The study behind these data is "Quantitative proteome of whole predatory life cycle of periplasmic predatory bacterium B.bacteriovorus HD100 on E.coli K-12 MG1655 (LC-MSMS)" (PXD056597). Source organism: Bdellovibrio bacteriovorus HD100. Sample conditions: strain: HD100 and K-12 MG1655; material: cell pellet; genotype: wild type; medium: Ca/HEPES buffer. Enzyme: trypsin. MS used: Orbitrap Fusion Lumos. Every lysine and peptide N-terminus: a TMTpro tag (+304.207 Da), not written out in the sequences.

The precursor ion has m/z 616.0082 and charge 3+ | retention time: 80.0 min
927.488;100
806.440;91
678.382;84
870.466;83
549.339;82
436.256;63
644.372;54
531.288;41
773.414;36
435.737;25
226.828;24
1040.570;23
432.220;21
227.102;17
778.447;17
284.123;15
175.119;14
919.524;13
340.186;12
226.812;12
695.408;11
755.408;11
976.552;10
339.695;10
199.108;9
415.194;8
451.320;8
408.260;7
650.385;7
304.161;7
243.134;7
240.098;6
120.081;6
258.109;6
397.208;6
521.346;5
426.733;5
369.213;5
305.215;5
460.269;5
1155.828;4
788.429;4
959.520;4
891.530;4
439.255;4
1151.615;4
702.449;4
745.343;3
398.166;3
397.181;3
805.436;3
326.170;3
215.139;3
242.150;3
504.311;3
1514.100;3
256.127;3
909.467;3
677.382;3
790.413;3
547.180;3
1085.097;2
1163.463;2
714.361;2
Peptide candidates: {"MLEQLGPELVQER": "uncertain, 50%", "MIEQLGPELVQER": "uncertain, 50%"}
What each peak is, taking the likeliest candidate: y1 at 175.119, y2 at 304.161, y3 at 432.220, y4 at 531.288, y5 at 644.372, y6 at 773.414, y7 at 870.466, y7^2+ at 435.737, y8 at 927.488, y9 at 1040.570, b1 at 436.256, b2 at 549.339, b3 at 678.382, b4 at 806.440, b5 at 919.524, b6 at 976.552, y3-17 at 415.194, y6-18 at 755.408, y7-18^2+ at 426.733, y10-17 at 1151.615, b4-18 at 788.429, b6-17 at 959.520, a1 at 408.260, a2 at 521.346, a3 at 650.385, a4 at 778.447, a5 at 891.530, int(PE-28) at 199.108, int(LE-28) at 215.139, int(PE) at 227.102, int(EQ-18) at 240.098, int(QL) at 242.150, int(LE) at 243.134, int(EQ) at 258.109, int(GPE) at 284.123, int(PEL) at 340.186, int(LGPE) at 397.208, int(PELV) at 439.255, tag ion at 305.215